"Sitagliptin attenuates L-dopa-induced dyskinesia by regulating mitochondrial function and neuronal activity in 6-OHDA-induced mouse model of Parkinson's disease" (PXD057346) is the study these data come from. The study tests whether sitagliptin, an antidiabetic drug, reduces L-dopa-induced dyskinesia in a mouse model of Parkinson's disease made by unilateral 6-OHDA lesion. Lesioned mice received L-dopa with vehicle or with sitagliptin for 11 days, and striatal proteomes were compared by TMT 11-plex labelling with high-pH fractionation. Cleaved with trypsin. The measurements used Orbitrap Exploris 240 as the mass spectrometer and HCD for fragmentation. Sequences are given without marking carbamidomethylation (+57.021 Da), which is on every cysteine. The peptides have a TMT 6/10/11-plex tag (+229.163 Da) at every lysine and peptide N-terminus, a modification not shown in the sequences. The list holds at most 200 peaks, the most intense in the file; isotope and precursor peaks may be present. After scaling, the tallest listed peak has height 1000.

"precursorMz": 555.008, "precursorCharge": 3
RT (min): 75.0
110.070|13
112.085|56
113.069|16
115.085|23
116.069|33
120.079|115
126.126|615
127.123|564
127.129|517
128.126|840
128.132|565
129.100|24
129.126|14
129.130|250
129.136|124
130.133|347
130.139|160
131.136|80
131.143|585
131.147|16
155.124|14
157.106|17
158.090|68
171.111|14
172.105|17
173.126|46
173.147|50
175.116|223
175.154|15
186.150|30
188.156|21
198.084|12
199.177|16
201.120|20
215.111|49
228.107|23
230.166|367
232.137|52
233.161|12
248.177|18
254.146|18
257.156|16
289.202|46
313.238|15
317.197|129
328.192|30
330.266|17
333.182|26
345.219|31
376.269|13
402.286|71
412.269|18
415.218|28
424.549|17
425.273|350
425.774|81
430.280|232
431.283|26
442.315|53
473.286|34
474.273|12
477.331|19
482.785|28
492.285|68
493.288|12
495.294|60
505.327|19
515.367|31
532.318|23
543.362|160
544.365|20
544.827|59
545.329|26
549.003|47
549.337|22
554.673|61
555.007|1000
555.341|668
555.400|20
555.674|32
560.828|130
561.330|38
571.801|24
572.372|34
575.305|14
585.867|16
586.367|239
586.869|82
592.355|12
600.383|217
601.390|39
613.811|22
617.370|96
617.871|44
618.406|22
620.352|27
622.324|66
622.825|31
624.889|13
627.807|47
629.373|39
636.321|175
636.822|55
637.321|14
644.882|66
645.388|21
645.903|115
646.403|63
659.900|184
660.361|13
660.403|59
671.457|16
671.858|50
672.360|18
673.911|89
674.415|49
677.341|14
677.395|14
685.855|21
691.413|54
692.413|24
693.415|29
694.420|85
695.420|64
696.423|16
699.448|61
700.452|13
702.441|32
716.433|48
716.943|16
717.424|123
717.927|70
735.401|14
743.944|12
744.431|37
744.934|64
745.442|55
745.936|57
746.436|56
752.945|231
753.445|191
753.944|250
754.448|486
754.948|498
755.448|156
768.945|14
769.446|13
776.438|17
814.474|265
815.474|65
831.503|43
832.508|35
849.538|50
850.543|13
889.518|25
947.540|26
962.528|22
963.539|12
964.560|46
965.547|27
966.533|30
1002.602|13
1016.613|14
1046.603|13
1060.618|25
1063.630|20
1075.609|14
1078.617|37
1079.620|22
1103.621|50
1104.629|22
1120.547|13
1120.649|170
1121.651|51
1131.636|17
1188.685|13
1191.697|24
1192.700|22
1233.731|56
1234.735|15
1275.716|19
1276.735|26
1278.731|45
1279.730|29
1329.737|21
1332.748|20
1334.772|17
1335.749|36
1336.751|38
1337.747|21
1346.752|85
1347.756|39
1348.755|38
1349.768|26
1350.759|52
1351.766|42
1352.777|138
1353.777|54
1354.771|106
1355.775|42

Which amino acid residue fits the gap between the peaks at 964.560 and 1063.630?
Taking the difference yields 99.070, in agreement with valine (V), residue mass 99.068.

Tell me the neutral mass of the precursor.
The value is 1662.002 Da, the product of (m/z − 1.00728) and 3.

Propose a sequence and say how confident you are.
* SLIGVDKFLGR (99%)

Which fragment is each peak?
parent³⁺ (555.01) | reporter (128.13) | parent³⁺ 13C (555.34) | reporter (126.13) | reporter (131.14) | reporter (128.13) | reporter (127.12) | reporter (127.13) | whole tag (230.17) | y5²⁺ (425.27) | reporter (130.13) | b6 (814.47) | reporter (129.13) | b7²⁺ (586.37) | b2 (430.28) | y1 (175.12) | b4 (600.38) | b8²⁺ (659.90) | y8 (1120.65) | b3 (543.36) | reporter (130.14) | y8²⁺ (560.83) | b1 (317.20) | reporter (129.14) | imm. F (120.08) | y9²⁺ (617.37) | y10²⁺ (673.91) | b7²⁺ 13C (586.87) | y5²⁺ 13C (425.77) | reporter (131.14) | a2 (402.29) | y1-NH3 (158.09) | y4 (492.29) | b6 13C (815.47) | b5 (699.45) | b8²⁺ 13C (660.40) | imm. R-NH3 (112.09) | y9 (1233.73) | y2 (232.14) | y8 13C (1121.65) | y5 (849.54) | y8-NH3 (1103.62) | y2-NH3 (215.11) | y10²⁺ 13C (674.42) | parent-H2O³⁺ (549.00) | a1 (289.20) | y6 (964.56) | y9²⁺ 13C (617.87) | internal-GVDK (629.37) | b4 13C (601.39) | y8²⁺ 13C (561.33) | internal-DK (473.29) | parent³⁺ 13C2 (555.67) | y3 (345.22) | a3 (515.37) | y3-NH3 (328.19) | y6²⁺ (482.79) | internal-DKF (620.35) | b2 13C (431.28) | y6-NH3 (947.54) | y7²⁺ (532.32) | internal-KFL (618.41) | parent-H2O³⁺ 13C (549.34) | y8-NH3 13C (1104.63) | y7 (1063.63) | b3 13C (544.37) | internal-KF (505.33) | internal-KF-CO (477.33) | b2-H2O (412.27) | y1-H2O (157.11) | a5 (671.46) | reporter (131.15) | y9 13C (1234.74) | reporter (129.13) | internal-IG (171.11) | b5 13C (700.45) | y5 13C (850.54) | y7-NH3 (1046.60) | y4 13C (493.29) | y6-NH3²⁺ (474.27)

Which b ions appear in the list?
b1, b2, b3, b4, b5, b6, b7 and b8.